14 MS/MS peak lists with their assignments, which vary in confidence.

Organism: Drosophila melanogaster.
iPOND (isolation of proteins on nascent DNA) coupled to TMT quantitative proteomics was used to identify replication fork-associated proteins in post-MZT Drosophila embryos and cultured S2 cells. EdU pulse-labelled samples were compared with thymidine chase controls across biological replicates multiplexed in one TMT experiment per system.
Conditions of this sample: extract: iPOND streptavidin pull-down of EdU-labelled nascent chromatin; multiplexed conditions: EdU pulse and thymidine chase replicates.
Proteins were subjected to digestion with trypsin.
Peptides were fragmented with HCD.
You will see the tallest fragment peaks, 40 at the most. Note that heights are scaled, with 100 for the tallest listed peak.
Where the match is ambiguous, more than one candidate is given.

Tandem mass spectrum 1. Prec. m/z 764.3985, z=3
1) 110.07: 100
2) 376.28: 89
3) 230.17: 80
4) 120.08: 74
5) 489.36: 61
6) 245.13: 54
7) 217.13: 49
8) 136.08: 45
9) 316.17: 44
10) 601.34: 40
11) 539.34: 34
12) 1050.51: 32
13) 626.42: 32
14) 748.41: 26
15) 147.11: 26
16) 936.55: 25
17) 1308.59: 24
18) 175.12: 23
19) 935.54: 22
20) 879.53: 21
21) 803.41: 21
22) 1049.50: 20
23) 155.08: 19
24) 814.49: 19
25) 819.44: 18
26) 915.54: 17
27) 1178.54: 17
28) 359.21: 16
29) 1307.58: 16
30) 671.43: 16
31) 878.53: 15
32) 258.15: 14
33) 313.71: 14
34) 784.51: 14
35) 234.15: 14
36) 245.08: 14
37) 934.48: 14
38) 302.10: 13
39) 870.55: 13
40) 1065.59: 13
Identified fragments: {"immonium H": 110.07, "immonium F": 120.08, "intact tag": 230.17, "int DE": 245.08, "int ADD": 302.10, "y3++": 313.71, "b1+": 359.21, "y1+": 376.28, "y2+": 489.36, "b3+": 601.34, "y3+": 626.42, "b4+": 748.41, "b5+": 819.44, "b6+": 934.48, "b7+": 1049.50, "b7+ isotope": 1050.51, "b8+": 1178.54, "b9+": 1307.58, "b9+ isotope": 1308.59}
Likeliest peptide: [TMT6plex]-ELEFADDEELATAHLK[TMT6plex] via the M+2 peak (strong)
PTMs: a TMT 6/10/11-plex tag on the N-terminus and a TMT 6/10/11-plex tag on K16 | Explained intensity: 57% | From protein: LD31822p (Nepl3, Q9VMU6) | Residues: 398-413

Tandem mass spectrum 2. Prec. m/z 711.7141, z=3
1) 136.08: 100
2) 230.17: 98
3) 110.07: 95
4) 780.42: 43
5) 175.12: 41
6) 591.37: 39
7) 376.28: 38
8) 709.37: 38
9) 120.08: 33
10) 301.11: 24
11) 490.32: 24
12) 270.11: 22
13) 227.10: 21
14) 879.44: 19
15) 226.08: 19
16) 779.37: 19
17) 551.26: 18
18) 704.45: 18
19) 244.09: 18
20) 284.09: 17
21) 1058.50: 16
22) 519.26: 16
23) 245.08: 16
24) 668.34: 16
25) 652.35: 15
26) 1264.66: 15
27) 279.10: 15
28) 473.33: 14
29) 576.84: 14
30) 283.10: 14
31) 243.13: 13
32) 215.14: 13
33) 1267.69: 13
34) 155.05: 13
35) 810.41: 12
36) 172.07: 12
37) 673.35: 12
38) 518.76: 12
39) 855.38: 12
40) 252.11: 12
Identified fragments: {"immonium Y": 136.08, "intact tag": 230.17, "y1+": 376.28, "y2+": 490.32, "y3+": 591.37, "b4+": 652.35, "y4+": 704.45, "b5+": 709.37, "b8+": 1058.50}
Likeliest peptide: [TMT6plex]-TSYAGAYDEAGLLTNK[TMT6plex] via the M+1 peak (very strong)
PTMs: a TMT 6/10/11-plex tag on the N-terminus and a TMT 6/10/11-plex tag on K16 | Explained intensity: 38% | From protein: Guanine deaminase (DhpD, Q9VMY9) | Residues: 248-263

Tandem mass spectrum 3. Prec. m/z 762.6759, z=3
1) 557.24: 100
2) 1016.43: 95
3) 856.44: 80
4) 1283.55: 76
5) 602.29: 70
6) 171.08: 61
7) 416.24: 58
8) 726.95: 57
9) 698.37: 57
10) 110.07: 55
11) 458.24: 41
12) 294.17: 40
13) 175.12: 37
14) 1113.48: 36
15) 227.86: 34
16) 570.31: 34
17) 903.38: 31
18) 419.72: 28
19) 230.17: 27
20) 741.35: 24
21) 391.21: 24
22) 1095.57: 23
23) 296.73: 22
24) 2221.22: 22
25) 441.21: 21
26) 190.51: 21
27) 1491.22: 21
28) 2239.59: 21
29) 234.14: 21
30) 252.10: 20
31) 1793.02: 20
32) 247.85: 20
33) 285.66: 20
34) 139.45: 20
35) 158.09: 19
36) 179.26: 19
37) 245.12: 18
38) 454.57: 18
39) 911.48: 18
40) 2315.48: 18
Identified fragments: {"y1-NH3+": 158.09, "int P[Oxidation]G": 171.08, "y1+": 175.12, "intact tag": 230.17, "b2+": 416.24, "y4-NH3+": 441.21, "y4+": 458.24, "y11++": 557.24, "b4+": 570.31, "y6+": 602.29, "b5+": 698.37, "p-CH4SO+++": 741.35, "b7+": 856.44, "y9+": 903.38, "y10+": 1016.43, "y11+": 1113.48, "y13+": 1283.55}
Likeliest peptide: [TMT6plex]-GEPGQTGM[Oxidation]P[Oxidation]GPP[Oxidation]GEDGSPGER (moderate)

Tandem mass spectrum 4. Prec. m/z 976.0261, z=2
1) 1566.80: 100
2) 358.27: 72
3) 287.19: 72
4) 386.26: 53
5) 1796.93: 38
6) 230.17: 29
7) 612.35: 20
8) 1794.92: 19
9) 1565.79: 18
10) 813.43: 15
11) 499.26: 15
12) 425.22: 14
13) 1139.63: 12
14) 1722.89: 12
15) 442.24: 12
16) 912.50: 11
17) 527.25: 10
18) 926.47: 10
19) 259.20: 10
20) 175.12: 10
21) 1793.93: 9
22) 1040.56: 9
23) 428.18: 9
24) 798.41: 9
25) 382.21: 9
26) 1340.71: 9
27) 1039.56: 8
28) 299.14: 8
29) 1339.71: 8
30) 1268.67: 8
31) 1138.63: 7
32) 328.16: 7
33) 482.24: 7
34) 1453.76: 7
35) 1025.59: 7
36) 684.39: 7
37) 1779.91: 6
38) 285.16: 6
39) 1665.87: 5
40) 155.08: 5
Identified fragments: {"int GP": 155.08, "y1+": 175.12, "intact tag": 230.17, "a1+": 259.20, "b1+": 287.19, "int P[Oxidation]GQ": 299.14, "y3-NH3+": 328.16, "a2+": 358.27, "b2+": 386.26, "y4-NH3+": 425.22, "int P[Oxidation]GQE": 428.18, "y4+": 442.24, "y5-NH3+": 482.24, "y5+": 499.26, "int P[Oxidation]GQEV": 527.25, "y6+": 612.35, "b5+": 684.39, "y8+": 798.41, "b6+": 813.43, "b7+": 912.50, "y9+": 926.47, "b8+": 1025.59, "y10+": 1039.56, "y10+ isotope": 1040.56, "y11+": 1138.63, "b11+": 1339.71, "b11+ isotope": 1340.71, "y15+": 1565.79}
Likeliest peptide: [TMT6plex]-GVP[Oxidation]GQEVIQGEIGPP[Oxidation]GR (moderate)

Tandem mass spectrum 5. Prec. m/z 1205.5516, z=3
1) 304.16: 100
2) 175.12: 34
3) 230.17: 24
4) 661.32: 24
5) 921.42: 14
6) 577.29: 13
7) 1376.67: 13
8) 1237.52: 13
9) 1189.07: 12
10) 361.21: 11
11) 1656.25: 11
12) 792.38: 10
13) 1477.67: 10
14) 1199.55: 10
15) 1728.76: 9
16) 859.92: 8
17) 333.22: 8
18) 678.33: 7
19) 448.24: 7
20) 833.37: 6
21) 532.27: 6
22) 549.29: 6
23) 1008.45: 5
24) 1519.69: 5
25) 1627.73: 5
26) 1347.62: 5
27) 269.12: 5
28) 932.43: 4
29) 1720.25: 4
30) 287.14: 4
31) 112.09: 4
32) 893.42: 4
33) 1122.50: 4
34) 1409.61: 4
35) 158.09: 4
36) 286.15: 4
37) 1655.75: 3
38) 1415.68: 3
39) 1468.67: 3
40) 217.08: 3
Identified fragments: {"immonium R-NH3": 112.09, "y1-NH3+": 158.09, "y1+": 175.12, "int SE": 217.08, "intact tag": 230.17, "y2-H2O+": 286.15, "y2-NH3+": 287.14, "y2+": 304.16, "a1+": 333.22, "b1+": 361.21, "b2+": 448.24, "y4+": 532.27, "a3+": 549.29, "b3+": 577.29, "y5+": 661.32, "b4+": 678.33, "b5+": 792.38, "y7+": 833.37, "y15++": 859.92, "a6+": 893.42, "b6+": 921.42, "y8+": 932.43, "b7+": 1008.45, "b8+": 1122.50, "y22++": 1189.07, "p-NH3+++": 1199.55, "b9+": 1237.52, "y12+": 1376.67, "b11+": 1409.61, "y27++": 1468.67, "b29++": 1655.75, "b29++ isotope": 1656.25}
Likeliest peptide: [TMT6plex]-MSETNESNDTAAQSAEGERPSFLVGDEIDER via the M+1 peak (very strong)
PTMs: a TMT 6/10/11-plex tag on the N-terminus | Explained intensity: 89%

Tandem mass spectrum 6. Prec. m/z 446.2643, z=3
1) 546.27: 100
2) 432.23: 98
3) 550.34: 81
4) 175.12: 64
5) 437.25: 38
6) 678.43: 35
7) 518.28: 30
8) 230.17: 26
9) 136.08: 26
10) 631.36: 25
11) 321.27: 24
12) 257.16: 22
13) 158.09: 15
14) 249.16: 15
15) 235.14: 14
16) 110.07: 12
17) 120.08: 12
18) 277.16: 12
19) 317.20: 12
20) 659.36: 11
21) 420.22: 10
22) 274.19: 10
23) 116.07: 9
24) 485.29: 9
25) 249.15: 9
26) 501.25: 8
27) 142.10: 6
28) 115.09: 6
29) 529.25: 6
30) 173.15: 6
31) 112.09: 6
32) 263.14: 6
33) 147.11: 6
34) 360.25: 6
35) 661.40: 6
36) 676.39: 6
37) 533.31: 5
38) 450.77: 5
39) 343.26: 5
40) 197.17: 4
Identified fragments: {"immonium R-NH3": 112.09, "immonium Y": 136.08, "y1-NH3+": 158.09, "y1+": 175.12, "intact tag": 230.17, "y2-NH3+": 257.16, "y2+": 274.19, "y3-NH3+": 420.22, "y3+": 437.25, "b6++": 450.77, "y4-NH3+": 533.31, "y4+": 550.34}
Likeliest peptide: SDNIK[TMT6plex]LYVR (very strong)
PTMs: a TMT 6/10/11-plex tag on K5 | Explained intensity: 38% | From protein: Heat shock protein 83 (Gp93, Q9VAY2) | Residues: 405-413

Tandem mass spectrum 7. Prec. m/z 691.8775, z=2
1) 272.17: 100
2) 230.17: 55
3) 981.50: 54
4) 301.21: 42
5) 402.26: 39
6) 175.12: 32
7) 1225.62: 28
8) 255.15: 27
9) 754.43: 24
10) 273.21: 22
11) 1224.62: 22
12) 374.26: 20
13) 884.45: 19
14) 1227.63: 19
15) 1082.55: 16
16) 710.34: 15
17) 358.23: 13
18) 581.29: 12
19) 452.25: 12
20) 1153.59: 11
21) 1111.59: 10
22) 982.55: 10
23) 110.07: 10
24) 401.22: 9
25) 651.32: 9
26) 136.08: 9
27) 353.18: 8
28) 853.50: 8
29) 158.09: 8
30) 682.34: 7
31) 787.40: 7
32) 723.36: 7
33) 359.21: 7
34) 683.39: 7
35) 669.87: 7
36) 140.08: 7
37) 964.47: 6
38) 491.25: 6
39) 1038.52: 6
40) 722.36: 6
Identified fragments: {"y1-NH3+": 158.09, "y1+": 175.12, "intact tag": 230.17, "y2-NH3+": 255.15, "y2+": 272.17, "a1+": 273.21, "b1+": 301.21, "int PPSA": 353.18, "a2+": 374.26, "y3+": 401.22, "b2+": 402.26, "int PPSAV": 452.25, "y9++": 491.25, "int PPSAVE": 581.29, "b5+": 683.39, "b6+": 754.43, "y7+": 787.40, "b7+": 853.50, "y8+": 884.45, "y9-NH3+": 964.47, "y9+": 981.50, "b8+": 982.55, "y10+": 1082.55, "b9+": 1111.59}
Likeliest peptide: [TMT6plex]-ATPPSAVEEPR (very strong)
PTMs: a TMT 6/10/11-plex tag on the N-terminus | Explained intensity: 75% | From protein: Probable methylcrotonoyl-CoA carboxylase beta chain, mitochondrial (Mccc2, Q9V9A7) | Residues: 316-326 | Termini: one end was not made by the enzyme

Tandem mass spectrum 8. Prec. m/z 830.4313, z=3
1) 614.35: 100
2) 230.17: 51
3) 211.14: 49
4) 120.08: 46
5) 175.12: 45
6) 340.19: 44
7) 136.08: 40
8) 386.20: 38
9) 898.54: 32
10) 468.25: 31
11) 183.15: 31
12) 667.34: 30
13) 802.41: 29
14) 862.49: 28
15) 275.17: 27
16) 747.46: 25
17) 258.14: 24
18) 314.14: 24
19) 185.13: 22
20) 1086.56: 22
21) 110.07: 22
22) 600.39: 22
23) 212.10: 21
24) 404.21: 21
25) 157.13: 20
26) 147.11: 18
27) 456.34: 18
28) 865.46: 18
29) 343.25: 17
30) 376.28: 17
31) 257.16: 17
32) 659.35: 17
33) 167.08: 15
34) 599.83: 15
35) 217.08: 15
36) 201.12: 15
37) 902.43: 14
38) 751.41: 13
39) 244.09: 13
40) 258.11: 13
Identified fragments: {"immonium F": 120.08, "y1+": 175.12, "intact tag": 230.17, "int ISG": 258.14, "b1+": 343.25, "b2+": 456.34, "b4+": 600.39, "b5+": 747.46, "b6+": 862.49, "y11+": 1086.56}
Likeliest peptide: [TMT6plex]-LISGFDQQDGLTSN[Ammonia-loss]GVTLAGQR (very weak); alternatively [TMT6plex]-LISGFDQQDGLTSNGVTLAGQ[Ammonia-loss]R (very weak)

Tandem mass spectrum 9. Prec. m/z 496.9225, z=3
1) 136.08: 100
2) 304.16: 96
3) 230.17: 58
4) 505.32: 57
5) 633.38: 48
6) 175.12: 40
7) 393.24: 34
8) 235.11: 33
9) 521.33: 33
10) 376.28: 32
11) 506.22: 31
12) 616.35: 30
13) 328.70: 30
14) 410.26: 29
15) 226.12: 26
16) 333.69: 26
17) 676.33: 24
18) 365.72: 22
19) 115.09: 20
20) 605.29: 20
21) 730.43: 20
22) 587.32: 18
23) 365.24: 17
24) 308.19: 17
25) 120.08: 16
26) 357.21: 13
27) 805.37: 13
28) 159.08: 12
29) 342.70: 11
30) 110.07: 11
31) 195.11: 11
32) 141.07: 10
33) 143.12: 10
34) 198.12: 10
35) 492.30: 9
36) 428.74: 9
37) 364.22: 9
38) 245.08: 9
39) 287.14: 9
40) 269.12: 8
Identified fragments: {"immonium Y": 136.08, "y1+": 175.12, "intact tag": 230.17, "y2-NH3+": 287.14, "y2+": 304.16, "b3-H2O++": 333.69, "b3++": 342.70, "y4+": 506.22, "b2+": 521.33, "y5+": 605.29, "y6+": 676.33, "y7+": 805.37}
Likeliest peptide: YK[TMT6plex]YEAVSDER (very strong)
PTMs: a TMT 6/10/11-plex tag on K2 | Explained intensity: 45%

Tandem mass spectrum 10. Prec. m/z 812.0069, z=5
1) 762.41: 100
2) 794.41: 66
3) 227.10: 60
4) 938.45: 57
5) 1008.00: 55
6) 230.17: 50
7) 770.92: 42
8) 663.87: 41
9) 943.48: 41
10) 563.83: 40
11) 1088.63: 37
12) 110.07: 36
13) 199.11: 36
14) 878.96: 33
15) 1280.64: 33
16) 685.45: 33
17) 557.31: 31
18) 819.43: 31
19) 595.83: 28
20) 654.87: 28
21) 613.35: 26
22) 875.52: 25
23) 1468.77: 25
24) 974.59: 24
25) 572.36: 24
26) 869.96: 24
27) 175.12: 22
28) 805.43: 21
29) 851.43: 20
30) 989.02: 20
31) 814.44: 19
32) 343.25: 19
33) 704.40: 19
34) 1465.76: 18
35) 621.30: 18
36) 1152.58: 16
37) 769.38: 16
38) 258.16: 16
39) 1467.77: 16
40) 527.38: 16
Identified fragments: {"immonium H": 110.07, "y1+": 175.12, "int EP-CO": 199.11, "int EP": 227.10, "intact tag": 230.17, "y2-CH4SO+": 258.16, "b3+": 527.38, "y5-CH4SO+": 557.31, "y8-CH4SO++": 563.83, "y8++": 595.83, "b9++": 613.35, "y5+": 621.30, "b10-H2O++": 654.87, "b10++": 663.87, "b11-H2O++": 704.40, "b12-NH3++": 762.41, "y7-CH4SO+": 769.38, "b12++": 770.92, "y12++": 794.41, "b13-H2O++": 805.43, "b13++": 814.44, "y13-CH4SO++": 819.43, "y13++": 851.43, "b14-H2O++": 869.96, "b6+": 875.52, "b14++": 878.96, "b15++": 943.48, "b7+": 974.59, "b16++": 1008.00, "b8+": 1088.63}
Likeliest peptide: [TMT6plex]-VVVSFNVNHTVDSEEEPEINPNADK[TMT6plex]PDLGEM[Oxidation]R via the M+1 peak (very strong)
PTMs: a TMT 6/10/11-plex tag on the N-terminus, a TMT 6/10/11-plex tag on K25 and oxidation on M31 | Explained intensity: 80%

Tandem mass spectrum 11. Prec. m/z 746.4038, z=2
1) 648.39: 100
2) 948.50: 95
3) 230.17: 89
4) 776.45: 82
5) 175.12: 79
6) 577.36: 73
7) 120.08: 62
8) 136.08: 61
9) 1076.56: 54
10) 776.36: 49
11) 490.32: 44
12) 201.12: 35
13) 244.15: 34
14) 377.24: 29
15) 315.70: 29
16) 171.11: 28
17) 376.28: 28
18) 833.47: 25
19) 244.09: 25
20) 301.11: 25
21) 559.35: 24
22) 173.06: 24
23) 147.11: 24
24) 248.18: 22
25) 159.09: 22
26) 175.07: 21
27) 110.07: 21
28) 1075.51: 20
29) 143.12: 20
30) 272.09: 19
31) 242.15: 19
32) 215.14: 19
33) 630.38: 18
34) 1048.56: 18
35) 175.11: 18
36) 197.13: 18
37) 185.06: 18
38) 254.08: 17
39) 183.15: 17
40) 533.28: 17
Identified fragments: {"immonium F": 120.08, "int LG-CO": 143.12, "int LG": 171.11, "int GD": 173.06, "y2+": 175.11, "int LS": 201.12, "intact tag": 230.17, "int QL": 242.15, "int DQ": 244.09, "int QGD": 301.11, "b1+": 377.24, "b2+": 490.32, "b3-H2O+": 559.35, "b3+": 577.36, "b4-H2O+": 630.38, "b4+": 648.39, "b5+": 776.45, "b6+": 833.47, "b7+": 948.50, "a8+": 1048.56, "b8+": 1076.56}
Likeliest peptide: [TMT6plex]-FLSAQGDQLGAVG (very strong)
PTMs: a TMT 6/10/11-plex tag on the N-terminus | Explained intensity: 63% | From protein: GM14617p (Mccc1, Q9V9T5) | Residues: 611-623 | Termini: one end was not made by the enzyme

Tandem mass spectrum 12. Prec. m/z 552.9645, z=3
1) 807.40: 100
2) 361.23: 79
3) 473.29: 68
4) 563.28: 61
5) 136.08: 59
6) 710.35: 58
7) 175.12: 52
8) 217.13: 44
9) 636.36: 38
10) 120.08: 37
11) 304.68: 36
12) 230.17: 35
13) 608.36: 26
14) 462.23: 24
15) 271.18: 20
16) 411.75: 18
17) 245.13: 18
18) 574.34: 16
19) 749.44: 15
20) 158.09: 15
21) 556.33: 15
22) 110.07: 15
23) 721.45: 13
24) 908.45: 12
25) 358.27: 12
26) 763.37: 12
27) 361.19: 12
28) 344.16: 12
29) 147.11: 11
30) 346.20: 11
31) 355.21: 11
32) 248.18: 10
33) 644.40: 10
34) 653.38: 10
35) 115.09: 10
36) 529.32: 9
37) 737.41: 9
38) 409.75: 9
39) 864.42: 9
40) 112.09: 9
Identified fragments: {"immonium R-NH3": 112.09, "immonium F": 120.08, "immonium Y": 136.08, "y1-NH3+": 158.09, "y1+": 175.12, "int PF-CO": 217.13, "intact tag": 230.17, "int PF": 245.13, "y3-NH3+": 344.16, "y3+": 361.19, "y4+": 462.23, "b2+": 473.29, "y5+": 563.28, "a3+": 608.36, "b3+": 636.36, "y6+": 710.35, "a4+": 721.45, "b4+": 749.44, "y7+": 807.40, "y8+": 908.45}
Likeliest peptide: K[TMT6plex]DYITPFTTGER (weak); alternatively [TMT6plex]-KDYITPFTTGER (weak)
From protein: Short-chain specific acyl-CoA dehydrogenase, mitochondrial (Arc42, Q9VDT1) | Residues: 130-141

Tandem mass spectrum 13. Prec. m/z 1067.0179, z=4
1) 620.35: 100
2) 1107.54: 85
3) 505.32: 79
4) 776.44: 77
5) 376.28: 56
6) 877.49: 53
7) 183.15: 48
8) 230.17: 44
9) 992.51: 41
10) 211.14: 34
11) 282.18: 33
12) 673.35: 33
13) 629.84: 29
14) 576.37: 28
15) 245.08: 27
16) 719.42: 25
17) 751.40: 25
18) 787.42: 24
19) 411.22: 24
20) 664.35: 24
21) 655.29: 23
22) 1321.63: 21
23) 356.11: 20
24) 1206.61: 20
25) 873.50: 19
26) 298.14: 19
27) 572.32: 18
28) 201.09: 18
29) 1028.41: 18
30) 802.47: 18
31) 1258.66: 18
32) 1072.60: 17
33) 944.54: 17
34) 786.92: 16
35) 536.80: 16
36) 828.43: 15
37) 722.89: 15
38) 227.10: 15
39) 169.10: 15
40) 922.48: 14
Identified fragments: {"int AP": 169.10, "int PI-CO": 183.15, "int EA": 201.09, "int PI": 211.14, "int PE": 227.10, "intact tag": 230.17, "int ED": 245.08, "int API": 282.18, "int APE": 298.14, "y1+": 376.28, "int PIAE": 411.22, "y2+": 505.32, "b9++": 536.80, "b10++": 572.32, "b3+": 576.37, "y3+": 620.35, "b11++": 629.84, "int PIAEED": 655.29, "b12-H2O++": 664.35, "b12++": 673.35, "y4+": 719.42, "b13++": 722.89, "b14++": 751.40, "y5+": 776.44, "b15++": 786.92, "b15++ isotope": 787.42, "b5+": 802.47, "b16-H2O++": 828.43, "b6+": 873.50, "y6+": 877.49, "b18-H2O++": 922.48, "b7+": 944.54, "y7+": 992.51, "b9+": 1072.60, "y8+": 1107.54, "y9+": 1206.61, "b11+": 1258.66, "y10+": 1321.63}
Likeliest peptide: FK[TMT6plex]APEAAGAADSVGATTSVAPIAEEDEEDVDDTGVDEK[TMT6plex] (strong)
PTMs: a TMT 6/10/11-plex tag on K2 and a TMT 6/10/11-plex tag on K38 | Explained intensity: 97% | From protein: Nascent polypeptide-associated complex subunit alpha (Nacalpha, Q94518) | Residues: 143-180

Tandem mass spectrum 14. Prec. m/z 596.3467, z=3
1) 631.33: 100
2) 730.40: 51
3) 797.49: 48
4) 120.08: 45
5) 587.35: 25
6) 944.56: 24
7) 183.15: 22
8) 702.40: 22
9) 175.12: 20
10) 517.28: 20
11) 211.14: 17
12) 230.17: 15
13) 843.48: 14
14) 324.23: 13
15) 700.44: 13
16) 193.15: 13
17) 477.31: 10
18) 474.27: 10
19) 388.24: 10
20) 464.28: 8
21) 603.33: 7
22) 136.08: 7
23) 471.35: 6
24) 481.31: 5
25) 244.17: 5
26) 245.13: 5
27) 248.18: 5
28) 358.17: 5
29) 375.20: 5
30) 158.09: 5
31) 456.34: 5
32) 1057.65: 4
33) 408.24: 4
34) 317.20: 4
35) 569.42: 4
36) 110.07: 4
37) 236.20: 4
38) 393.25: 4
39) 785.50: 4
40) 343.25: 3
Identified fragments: {"immonium F": 120.08, "y1-NH3+": 158.09, "y1+": 175.12, "int PI-CO": 183.15, "int PI": 211.14, "intact tag": 230.17, "int FP": 245.13, "b1+": 317.20, "int PIL": 324.23, "y3-NH3+": 358.17, "y3+": 375.20, "b2+": 388.24, "y4+": 474.27, "b3+": 517.28, "y5+": 587.35, "a4+": 603.33, "b4+": 631.33, "y6+": 700.44, "a5+": 702.40, "b5+": 730.40, "y7+": 797.49, "b6+": 843.48, "y8+": 944.56, "y9+": 1057.65}
Likeliest peptide: [TMT6plex]-SAQ[Deamidated]NVIFPILVAER (very strong)
PTMs: a TMT 6/10/11-plex tag on the N-terminus and deamidation on Q3 | Explained intensity: 85% | From protein: NADH dehydrogenase [ubiquinone] 1 alpha subcomplex subunit 13 (ND-B16.6, Q9W402) | Residues: 70-83